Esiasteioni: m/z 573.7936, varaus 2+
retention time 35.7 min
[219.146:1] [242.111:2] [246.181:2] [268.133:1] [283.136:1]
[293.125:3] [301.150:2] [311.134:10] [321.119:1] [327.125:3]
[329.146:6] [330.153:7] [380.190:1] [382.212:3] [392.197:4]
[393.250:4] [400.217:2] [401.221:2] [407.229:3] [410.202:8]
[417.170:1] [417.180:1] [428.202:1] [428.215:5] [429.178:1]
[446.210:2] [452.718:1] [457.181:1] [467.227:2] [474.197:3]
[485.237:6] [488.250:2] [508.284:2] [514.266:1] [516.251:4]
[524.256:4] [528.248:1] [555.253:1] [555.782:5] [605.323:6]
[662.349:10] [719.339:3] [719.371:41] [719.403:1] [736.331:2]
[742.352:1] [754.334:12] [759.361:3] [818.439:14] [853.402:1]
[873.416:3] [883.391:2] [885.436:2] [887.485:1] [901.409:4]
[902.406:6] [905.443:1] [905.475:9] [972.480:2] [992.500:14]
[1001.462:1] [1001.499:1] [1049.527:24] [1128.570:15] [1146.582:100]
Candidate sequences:
#1 PGSSVGGPDFVK (near certain)
Formula: C51H79N13O17 | Calculated mass: 1145.5717 Da | Precursor error: +0.8 ppm | Source protein: 4-hydroxy-2-oxoglutarate aldolase/2-dehydro-3-deoxyphosphogluconate aldolase (CCNA_01562, A0A0H3C6Y5) | Neutral mass: 1145.573 Da | Cleavage: one end was not made by the enzyme
Annotated peaks: 1146.582 precursor, 719.371 y_7, 1049.527 y_11, 992.500 y_10, 818.439 y_8, 754.334 b_9, 662.349 y_6, 311.134 b_4-H2O, 905.475 y_9, 410.202 b_5-H2O, 605.323 y_5, 485.237 b_6, 329.146 b_4, 428.215 b_5, 524.256 b_7-H2O, 901.409 b_10, 393.250 y_3, 873.416 a_10, 301.150 a_4, 488.250 y_10-NH3++, 883.391 b_10-H2O, 736.331 b_9-H2O, 400.217 a_5, 242.111 b_3, 467.227 b_6-H2O, 508.284 y_4, 246.181 y_2, 417.180 int GPDF

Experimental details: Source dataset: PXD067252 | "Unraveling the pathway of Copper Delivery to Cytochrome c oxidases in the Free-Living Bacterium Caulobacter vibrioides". This sample is of Caulobacter vibrioides NA1000 origin. Proteolysis was carried out with trypsin. Spectra from timsTOF Pro.